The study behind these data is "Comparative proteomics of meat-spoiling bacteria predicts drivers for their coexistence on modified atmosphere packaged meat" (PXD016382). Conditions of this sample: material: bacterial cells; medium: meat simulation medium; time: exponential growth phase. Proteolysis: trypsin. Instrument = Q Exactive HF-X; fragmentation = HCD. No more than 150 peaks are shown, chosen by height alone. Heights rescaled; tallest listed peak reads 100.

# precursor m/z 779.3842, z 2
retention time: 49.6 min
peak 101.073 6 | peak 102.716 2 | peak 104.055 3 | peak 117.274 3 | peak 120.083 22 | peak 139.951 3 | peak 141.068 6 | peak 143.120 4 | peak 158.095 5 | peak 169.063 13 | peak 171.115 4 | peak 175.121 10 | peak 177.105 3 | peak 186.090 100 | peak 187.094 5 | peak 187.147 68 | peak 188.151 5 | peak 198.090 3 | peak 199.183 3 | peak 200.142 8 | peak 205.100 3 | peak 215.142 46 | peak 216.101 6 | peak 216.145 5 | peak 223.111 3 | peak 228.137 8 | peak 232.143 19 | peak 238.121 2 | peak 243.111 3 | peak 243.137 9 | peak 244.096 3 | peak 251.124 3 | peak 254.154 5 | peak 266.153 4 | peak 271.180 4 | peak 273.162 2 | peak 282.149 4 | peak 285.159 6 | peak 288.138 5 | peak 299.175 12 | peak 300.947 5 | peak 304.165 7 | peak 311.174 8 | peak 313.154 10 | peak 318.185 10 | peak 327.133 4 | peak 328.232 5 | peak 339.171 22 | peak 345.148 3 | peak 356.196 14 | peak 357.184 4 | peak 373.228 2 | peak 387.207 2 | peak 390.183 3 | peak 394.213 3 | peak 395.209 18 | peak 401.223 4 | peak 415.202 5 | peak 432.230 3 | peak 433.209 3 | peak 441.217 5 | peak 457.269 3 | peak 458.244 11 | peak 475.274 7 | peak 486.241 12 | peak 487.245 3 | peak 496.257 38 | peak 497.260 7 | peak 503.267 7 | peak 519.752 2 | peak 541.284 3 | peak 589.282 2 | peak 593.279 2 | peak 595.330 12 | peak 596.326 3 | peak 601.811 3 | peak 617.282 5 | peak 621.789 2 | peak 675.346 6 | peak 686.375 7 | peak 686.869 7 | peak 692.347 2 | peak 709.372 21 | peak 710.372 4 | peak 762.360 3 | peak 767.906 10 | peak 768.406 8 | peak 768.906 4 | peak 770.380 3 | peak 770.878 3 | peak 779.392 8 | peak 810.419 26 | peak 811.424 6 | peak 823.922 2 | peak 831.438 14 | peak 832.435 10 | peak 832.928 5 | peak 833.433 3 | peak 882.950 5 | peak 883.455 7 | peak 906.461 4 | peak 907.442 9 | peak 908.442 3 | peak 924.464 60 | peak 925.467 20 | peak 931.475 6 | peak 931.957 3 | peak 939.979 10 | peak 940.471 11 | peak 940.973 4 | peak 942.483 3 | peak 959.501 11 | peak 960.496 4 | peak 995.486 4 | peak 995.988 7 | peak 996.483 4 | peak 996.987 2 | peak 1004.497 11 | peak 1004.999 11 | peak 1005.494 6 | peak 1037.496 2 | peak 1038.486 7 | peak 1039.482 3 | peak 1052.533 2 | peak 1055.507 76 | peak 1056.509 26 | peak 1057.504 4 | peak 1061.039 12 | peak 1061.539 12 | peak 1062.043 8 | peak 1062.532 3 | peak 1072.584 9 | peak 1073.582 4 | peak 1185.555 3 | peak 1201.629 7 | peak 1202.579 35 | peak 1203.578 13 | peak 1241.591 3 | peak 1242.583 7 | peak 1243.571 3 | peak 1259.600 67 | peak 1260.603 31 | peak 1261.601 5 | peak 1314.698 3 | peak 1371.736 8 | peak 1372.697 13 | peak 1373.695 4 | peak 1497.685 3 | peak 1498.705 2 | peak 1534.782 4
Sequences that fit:
  ANLGFMNTNVTYGR [0.90]
Modifications: none
Theoretical neutral mass: 1556.7406 Da
Mass error: +8.5 ppm
Share of listed intensity explained: 61%
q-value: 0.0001
Order taken from the database: A1-N2
Ions assigned: 104.055 = imm M | 120.083 = imm F | 143.120 = internal LG-CO | 158.095 = a2 | 169.063 = b2-NH3 | 171.115 = internal LG | 175.121 = y1 | 177.105 = internal GF-CO | 186.090 = b2 | 187.094 = b2 13C | 198.090 = internal NT-H2O | 200.142 = internal NL-CO | 205.100 = internal GF | 216.101 = internal NT | 228.137 = internal NL | 232.143 = y2 | 271.180 = a3 | 282.149 = b3-NH3 | 285.159 = internal NLG | 299.175 = b3 | 318.185 = internal LGF | 339.171 = b4-NH3 | 356.196 = b4 | 395.209 = y3 | 432.230 = internal NLGF | 475.274 = a5 | 486.241 = b5-NH3 | 487.245 = b5-NH3 13C | 496.257 = y4 | 497.260 = y4 13C | 503.267 = b5 | 593.279 = y10-NH3(2+) | 595.330 = y5 | 617.282 = b6-NH3 | 621.789 = y11-NH3(2+) | 692.347 = y6-NH3 | 709.372 = y6 | 710.372 = y6 13C | 770.380 = parent-H2O(2+) | 770.878 = parent-NH3(2+) | 779.392 = parent(2+) | 810.419 = y7 | 811.424 = y7 13C | 906.461 = y8-H2O | 907.442 = y8-NH3 | 908.442 = y8-NH3 13C | 924.464 = y8 | 925.467 = y8 13C | 1037.496 = y9-H2O | 1038.486 = y9-NH3 | 1039.482 = y9-NH3 13C | 1055.507 = y9 | 1056.509 = y9 13C | 1057.504 = y9 13C2 | 1185.555 = y10-NH3 | 1202.579 = y10 | 1203.578 = y10 13C | 1241.591 = y11-H2O | 1242.583 = y11-NH3 | 1259.600 = y11 | 1260.603 = y11 13C | 1261.601 = y11 13C2 | 1372.697 = y12 | 1373.695 = y12 13C
Further peaks fit a co-eluting peptide: TLLENTEYGLEIQGVNKEER, 3+, precursor 779.08. Ions: 215.142 = b2 | 304.165 = y2 | 433.209 = y3 | 457.269 = b4 | 675.346 = y5 | 831.438 = y7 | 959.501 = y8 | 1072.584 = y9 | 1201.629 = y10 | 1371.736 = y12